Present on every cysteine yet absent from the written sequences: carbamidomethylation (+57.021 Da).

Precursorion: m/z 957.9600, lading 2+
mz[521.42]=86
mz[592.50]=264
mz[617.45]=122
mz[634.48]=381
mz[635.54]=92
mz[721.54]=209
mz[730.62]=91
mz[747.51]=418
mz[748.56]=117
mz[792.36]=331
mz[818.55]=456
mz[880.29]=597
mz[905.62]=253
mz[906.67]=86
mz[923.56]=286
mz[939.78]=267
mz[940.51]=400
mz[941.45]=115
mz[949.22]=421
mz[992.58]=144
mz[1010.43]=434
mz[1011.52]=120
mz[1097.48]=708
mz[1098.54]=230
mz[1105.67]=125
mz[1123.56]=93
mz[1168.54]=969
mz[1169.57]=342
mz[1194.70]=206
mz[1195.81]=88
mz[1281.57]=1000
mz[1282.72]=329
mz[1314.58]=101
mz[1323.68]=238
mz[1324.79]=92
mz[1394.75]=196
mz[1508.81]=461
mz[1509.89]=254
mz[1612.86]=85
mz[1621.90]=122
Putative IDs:
* VGHINIIASSMAECEQR [0.99]
Modified residues: only the fixed ones | Calculated monoisotopic mass: 1913.9088 Da | Precursor mass error: -1.7 ppm | Explained intensity: 92% | Taxon: Saccharomyces cerevisiae | Observed mass: 1913.905 Da | Residues whose order the peaks leave open: V1-G2, C14-E15, Q16-R17
Assigned peaks: y(11) at 1281.57; y(10) at 1168.54; y(9) at 1097.48; y(15)²⁺ at 880.29; y(13) at 1508.81; b(8) at 818.55; y(8) at 1010.43; precursor-H2O²⁺ at 949.22; b(7) at 747.51; b(6) at 634.48; y(10) 13C at 1169.57; y(6) at 792.36; y(11) 13C at 1282.72; y(7) at 923.56; y(4) at 592.50; y(13) 13C at 1509.89; b(9) at 905.62; b(13) at 1323.68; y(9) 13C at 1098.54; y(5) at 721.54; b(12) at 1194.70; y(12) at 1394.75; b(10) at 992.58; b(11)-H2O at 1105.67; b(6)-NH3 at 617.45; y(14) at 1621.90; y(8) 13C at 1011.52; b(7) 13C at 748.56; b(11) at 1123.56; b(6) 13C at 635.54; b(13) 13C at 1324.79; b(7)-NH3 at 730.62; b(12) 13C at 1195.81; b(9) 13C at 906.67; b(5) at 521.42; b(15) at 1612.86

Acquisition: Biological source: Saccharomyces cerevisiae. Digestion protease: trypsin. Spectrometer: LTQ Orbitrap. Expect fragment mass errors of up to 0.5 m/z.